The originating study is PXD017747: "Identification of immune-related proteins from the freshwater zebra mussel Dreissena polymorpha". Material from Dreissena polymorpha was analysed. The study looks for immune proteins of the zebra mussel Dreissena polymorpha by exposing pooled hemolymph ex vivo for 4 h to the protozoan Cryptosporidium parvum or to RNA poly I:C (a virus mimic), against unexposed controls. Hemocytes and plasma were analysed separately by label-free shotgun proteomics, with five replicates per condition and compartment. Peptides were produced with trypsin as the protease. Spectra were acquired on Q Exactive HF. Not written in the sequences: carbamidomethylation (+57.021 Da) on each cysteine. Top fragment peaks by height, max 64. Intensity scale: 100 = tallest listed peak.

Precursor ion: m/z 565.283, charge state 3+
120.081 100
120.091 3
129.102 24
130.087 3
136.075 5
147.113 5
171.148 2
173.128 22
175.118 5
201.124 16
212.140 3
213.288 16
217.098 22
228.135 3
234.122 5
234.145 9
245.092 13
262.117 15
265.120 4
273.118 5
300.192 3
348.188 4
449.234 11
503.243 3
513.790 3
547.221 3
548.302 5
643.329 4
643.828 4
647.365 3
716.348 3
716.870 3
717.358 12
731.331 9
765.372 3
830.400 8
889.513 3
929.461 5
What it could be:
- FNFSGDHNKVVTNSK - 0.99
Elemental formula: C74H112N22O24
Calculated mass: 1692.8220 Da
Share of listed intensity explained: 69%
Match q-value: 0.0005
Protein match: Galectin (DPMN_087445, A0A9D4KU84)
Peaks accounted for:
- imm. F, 120.081
- y1-H2O+, 129.102
- int. VT-CO, 173.128
- int. VT, 201.124
- b2+, 262.117
- b2-NH3+, 245.092
- y4+, 449.234
- y2+, 234.145
- y5+, 548.302
- a2+, 234.122
- y1+, 147.113
- y12++ isotope, 643.828
- y3+, 348.188
- y12++, 643.329
- y6+, 647.365
- y8+, 889.513
- y1-NH3+, 130.087
- y9++, 513.790
- int. VVT, 300.192
- y13++, 716.870